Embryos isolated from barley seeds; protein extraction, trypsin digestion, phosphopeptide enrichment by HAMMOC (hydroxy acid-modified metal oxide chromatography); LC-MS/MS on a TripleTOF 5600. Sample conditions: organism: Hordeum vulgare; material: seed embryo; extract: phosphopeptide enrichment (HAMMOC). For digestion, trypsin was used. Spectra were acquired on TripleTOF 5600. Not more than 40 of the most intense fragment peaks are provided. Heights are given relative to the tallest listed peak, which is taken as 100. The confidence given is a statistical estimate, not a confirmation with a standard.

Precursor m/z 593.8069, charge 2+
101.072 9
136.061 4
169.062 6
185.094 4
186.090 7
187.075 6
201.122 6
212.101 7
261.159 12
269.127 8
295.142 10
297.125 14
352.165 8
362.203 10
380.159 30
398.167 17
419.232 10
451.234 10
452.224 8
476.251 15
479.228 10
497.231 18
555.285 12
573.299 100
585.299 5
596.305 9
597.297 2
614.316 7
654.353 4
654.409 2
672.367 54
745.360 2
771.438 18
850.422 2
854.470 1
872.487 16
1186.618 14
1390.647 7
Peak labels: y3 +GGK 261.159 | y4 +T 362.203 | y5 +G 419.232 | y6 +G 476.251 | y7 +P 573.299 | y8 +V 672.367 | y9 +V 771.438 | y10 +T 872.487 | b6 614.316 | y7-H2O 555.285 | y8-H2O 654.353 | y10-H2O 854.470 | b2-H2O 169.062 | b4-H2O 398.167 | b5-H2O 497.231 | b6-H2O 596.305 | b6-NH3 597.297 | parent-NH3²⁺ 585.299 | int. GQ 186.090 | imm(Q) 101.072
Likeliest peptide: EGQTVVPGGTGGK
Est. probability: 99%
Next best: nothing close
PTMs: none
Molecular formula: C49H83N15O19
Backbone bonds with an ion: 8 of 12
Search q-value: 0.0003